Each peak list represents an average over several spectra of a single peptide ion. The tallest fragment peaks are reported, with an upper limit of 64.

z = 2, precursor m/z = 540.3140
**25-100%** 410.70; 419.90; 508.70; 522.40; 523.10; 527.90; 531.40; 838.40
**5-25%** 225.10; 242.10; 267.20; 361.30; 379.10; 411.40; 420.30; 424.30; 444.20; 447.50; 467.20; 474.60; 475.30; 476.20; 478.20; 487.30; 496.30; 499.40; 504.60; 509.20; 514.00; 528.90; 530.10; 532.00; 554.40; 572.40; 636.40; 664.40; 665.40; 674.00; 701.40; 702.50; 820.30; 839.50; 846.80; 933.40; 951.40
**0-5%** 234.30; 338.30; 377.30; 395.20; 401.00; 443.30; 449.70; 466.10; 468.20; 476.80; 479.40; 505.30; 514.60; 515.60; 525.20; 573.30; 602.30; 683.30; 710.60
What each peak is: y(2)+ at 234.30 | y(4)+ at 444.20 | y(5)+ at 572.40 | y(6)+ at 701.40 | y(7)+ at 838.40 | y(7)++ at 419.90 | b(2)+ at 242.10 | b(3)+ at 379.10 | b(5)+ at 636.40 | b(8)+ at 933.40 | y(5)-H2O+ at 554.40 | y(6)-H2O+ at 683.30 | b(2)-NH3+ at 225.10 | b(3)-H2O+ at 361.30 | p-H2O++ at 531.40 | y(5)+ isotope at 573.30 | y(6)+ isotope at 702.50 | y(7)+ isotope at 839.50
First choice: LQHEKPLSK (0.99)
PTMs: none
Calculated monoisotopic mass: 1078.6135 Da
Bond coverage: 6 of 8
Protein: Uncharacterized RNA-binding protein C1827.05c (SPCC1827.05c, O74978)
Stretches of unproven order: L1-Q2, P6-L7

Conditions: Origin (species): Schizosaccharomyces pombe. For these spectra the fragmentation method was CID. Fragment masses are of low resolution, good to about 0.5 m/z.